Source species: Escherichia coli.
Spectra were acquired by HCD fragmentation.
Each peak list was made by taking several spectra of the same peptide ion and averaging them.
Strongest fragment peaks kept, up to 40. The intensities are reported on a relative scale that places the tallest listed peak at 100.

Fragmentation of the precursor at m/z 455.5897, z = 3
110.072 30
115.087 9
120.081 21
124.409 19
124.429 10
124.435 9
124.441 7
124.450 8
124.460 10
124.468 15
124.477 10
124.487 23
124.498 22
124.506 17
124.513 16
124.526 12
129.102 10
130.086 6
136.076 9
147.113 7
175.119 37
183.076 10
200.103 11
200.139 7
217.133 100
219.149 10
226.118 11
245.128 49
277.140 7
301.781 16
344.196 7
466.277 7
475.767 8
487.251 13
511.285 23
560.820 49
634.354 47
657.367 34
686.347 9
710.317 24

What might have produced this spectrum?
PFVAHRPSAVQR
Conf.: 99%

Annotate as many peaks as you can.
mz,ion
175.119,y1
657.367,y6
475.767,y8(2+)
511.285,y9(2+)
560.820,y10(2+)
634.354,y11(2+)
245.128,b2
344.196,b3
217.133,a2
110.072,imm(H)
120.081,imm(F)

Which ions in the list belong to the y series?
y1, y6, y8, y9, y10 and y11.

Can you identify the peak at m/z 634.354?
mz=634.354; ion=y11(2+); description=the last 11 residues (FVAHRPSAVQR), charge 2+